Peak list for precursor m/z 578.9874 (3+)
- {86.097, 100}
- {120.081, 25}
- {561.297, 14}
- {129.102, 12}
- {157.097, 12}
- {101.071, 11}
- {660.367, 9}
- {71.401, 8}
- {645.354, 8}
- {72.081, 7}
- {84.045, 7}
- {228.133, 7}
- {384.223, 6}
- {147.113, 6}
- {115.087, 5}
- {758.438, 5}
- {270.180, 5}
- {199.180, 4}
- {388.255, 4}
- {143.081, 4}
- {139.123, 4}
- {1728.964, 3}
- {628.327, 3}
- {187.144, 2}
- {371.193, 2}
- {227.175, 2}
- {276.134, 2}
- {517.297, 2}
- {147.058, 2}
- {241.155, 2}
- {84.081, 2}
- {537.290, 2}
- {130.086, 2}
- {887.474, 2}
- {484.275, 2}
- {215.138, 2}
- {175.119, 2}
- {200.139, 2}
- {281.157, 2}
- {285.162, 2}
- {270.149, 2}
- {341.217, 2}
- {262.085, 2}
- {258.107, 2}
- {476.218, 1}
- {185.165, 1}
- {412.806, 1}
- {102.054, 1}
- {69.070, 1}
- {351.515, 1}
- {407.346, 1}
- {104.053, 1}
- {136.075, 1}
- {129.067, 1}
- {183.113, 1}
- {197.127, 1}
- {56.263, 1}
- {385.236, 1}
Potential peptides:
1. ITSC[Propionamide]IFQLLQEAGIK: confident
PTMs: propionamide on C4
Chemical formula: C78H131N19O23S
Theoretical neutral mass: 1733.9386 Da
Backbone bonds with an ion: 7 of 14
From protein: Bifunctional phosphoribosylaminoimidazole carboxylase/phosphoribosylaminoimidazole succinocarboxamide synthetase (PAICS, P22234)
Protein's organism: Homo sapiens
Explained peaks: y1 +K at 147.113 | y4 +AGI at 388.255 | y5 +E at 517.297 | y6 +Q at 645.354 | y7 +L at 758.438 | b2 +IT at 215.138 | b4 +SC[Propionamide] at 476.218 | y1-18 at 129.102 | y1-17 at 130.086 | y6-17 at 628.327 | b2-18 at 197.127 | a2 at 187.144 | internal-AG at 129.067 | internal-LL-28 at 199.180 | internal-LL at 227.175 | internal-QE at 258.107 | internal-SC[Propionamide] at 262.085 | internal-FQ at 276.134 | internal-LQE at 371.193 | internal-LLQE at 484.275 | Imm-E-18 at 84.045 | Imm-K-17 at 84.081 | Imm-L/I at 86.097 | Imm-Q at 101.071 | Imm-E at 102.054 | Imm-F at 120.081

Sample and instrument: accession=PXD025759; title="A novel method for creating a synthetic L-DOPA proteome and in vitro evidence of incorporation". Biological source: Homo sapiens. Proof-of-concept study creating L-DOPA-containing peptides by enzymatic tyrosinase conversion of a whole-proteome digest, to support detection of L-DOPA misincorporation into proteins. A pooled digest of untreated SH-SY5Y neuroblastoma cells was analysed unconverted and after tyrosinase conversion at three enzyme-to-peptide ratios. Recorded for this sample: strain: SH-SY5Y; material: cell lysate tryptic digest (pooled, untreated cells); treatment: none (unconverted control digest); dose: none. Cleaved with trypsin. Spectra from Q Exactive.